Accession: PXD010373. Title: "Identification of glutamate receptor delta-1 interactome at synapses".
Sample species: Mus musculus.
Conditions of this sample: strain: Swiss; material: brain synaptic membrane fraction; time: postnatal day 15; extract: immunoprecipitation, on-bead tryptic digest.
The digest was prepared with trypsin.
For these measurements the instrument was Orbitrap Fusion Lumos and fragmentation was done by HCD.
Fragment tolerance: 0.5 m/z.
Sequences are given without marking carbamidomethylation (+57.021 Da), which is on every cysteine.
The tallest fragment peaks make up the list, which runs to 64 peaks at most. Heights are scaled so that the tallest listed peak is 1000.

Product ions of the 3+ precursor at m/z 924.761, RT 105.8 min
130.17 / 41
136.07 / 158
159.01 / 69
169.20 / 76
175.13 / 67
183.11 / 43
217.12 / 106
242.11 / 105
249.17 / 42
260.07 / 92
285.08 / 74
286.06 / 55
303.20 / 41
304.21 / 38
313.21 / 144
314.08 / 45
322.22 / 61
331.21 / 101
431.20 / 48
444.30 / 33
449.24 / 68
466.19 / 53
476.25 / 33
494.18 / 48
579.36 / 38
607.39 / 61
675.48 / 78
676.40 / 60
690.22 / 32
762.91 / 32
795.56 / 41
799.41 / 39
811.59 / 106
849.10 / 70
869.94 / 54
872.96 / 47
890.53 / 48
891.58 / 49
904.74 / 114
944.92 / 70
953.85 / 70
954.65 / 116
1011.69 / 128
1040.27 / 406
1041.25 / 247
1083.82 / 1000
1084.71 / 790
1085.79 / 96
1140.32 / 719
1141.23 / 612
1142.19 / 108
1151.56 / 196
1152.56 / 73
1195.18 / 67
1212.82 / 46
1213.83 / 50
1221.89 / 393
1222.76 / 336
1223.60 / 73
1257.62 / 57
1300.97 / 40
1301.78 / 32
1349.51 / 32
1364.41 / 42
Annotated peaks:
136.07  imm(Y)
175.13  y1
242.11  b3-H2O
260.07  b3
313.21  b4-H2O
331.21  b4
444.30  y6++
476.25  b5-H2O
494.18  b5
607.39  b6
675.48  y10++
904.74  y14++
1011.69  y16++
1040.27  y17++
1083.82  y18++
1140.32  y19++
1221.89  y20++
Candidates:
  GDSAYLSGDVLVMDELGYMYFRDR (prob. 99%)
Formula: C122H182N30O40S2
Theoretical neutral mass: 2771.2571 Da
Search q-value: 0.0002
Measured neutral mass: 2771.261 Da